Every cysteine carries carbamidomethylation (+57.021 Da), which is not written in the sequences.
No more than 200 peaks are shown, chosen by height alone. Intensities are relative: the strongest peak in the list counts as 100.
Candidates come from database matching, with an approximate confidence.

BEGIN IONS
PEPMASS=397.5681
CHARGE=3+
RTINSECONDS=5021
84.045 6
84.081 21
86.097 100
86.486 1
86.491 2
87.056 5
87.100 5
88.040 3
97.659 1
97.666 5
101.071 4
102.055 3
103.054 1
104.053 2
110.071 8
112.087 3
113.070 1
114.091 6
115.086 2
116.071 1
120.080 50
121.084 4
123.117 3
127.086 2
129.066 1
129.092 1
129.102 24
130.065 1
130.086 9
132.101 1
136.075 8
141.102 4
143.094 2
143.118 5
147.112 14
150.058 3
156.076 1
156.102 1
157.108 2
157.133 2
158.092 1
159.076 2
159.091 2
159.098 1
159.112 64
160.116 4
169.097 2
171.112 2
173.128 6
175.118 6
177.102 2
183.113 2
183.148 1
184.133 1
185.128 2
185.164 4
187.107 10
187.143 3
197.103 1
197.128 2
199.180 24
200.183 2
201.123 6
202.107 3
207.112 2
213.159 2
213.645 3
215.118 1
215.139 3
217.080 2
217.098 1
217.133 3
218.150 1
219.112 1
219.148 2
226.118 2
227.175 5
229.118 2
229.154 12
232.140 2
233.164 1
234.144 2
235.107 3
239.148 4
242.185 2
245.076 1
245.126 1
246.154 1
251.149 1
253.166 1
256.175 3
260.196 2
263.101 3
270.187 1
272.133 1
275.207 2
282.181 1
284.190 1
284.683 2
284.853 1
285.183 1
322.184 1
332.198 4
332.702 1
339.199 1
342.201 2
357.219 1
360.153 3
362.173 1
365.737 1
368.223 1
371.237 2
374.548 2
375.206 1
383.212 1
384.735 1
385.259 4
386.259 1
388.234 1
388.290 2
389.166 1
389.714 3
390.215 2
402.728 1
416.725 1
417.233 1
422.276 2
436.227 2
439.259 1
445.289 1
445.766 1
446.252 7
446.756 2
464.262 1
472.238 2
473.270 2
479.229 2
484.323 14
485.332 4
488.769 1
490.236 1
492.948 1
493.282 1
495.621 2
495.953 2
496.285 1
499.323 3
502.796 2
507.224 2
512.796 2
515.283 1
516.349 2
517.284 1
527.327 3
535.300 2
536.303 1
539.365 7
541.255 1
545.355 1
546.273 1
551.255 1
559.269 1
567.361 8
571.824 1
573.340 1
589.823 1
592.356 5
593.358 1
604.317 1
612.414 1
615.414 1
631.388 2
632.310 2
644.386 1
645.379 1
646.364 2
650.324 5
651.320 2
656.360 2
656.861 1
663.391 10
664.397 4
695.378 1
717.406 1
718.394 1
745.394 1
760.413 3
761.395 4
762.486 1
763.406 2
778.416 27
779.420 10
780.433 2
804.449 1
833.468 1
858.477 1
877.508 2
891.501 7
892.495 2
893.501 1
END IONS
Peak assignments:
86.097 → imm L/I
159.112 → a2
120.080 → imm F
778.416 → y7
199.180 → internal LL-CO
129.102 → y1-H2O
84.081 → imm K-NH3
147.112 → y1
663.391 → y6
187.107 → b2
779.420 → y7 M+1
130.086 → y1-NH3
446.252 → y8^2
891.501 → y8
201.123 → y2-NH3
227.175 → internal LL
592.356 → y5
664.397 → y6 M+1
160.116 → a2 M+1
761.395 → y7-NH3
121.084 → imm F M+1
332.198 → y6^2
185.164 → internal VL-CO
88.040 → imm D
760.413 → y7-H2O
112.087 → imm R-NH3
389.714 → y7^2
229.118 → internal LD
646.364 → y6-NH3
169.097 → b2-H2O
446.756 → y8^2 M+1
502.796 → y9^2
390.215 → y7^2 M+1
342.201 → internal LLD
200.183 → internal LL-CO M+1
213.159 → internal VL
219.112 → internal AF
490.236 → internal DAFR
445.289 → y4
218.150 → y2
593.358 → y5 M+1
332.702 → y6^2 M+1
282.181 → b3-H2O
Possible identities:
  SVLLDAFRAAK (confidence 99%)
Elemental formula: C54H91N15O15 | Calculated mass: 1189.6819 Da | Precursor mass error: +0.5 ppm | Matched intensity: 57% | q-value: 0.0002 | Order not shown by the fragments: S1-V2, R8-A9

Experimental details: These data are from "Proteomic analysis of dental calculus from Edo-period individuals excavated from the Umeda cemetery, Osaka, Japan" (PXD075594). Calculus (<10 mg) decalcified with EDTA (Tryps-IN protocol); EDTA supernatant and washed pellet fractions digested with trypsin and Lys-C, C18 StageTip cleanup; LC-MS/MS on Orbitrap Q Exactive Plus. Sample details: organism: Homo sapiens; material: dental calculus (archaeological). Digestion enzyme: trypsin. Instrument: Q Exactive Plus (fragmentation by HCD).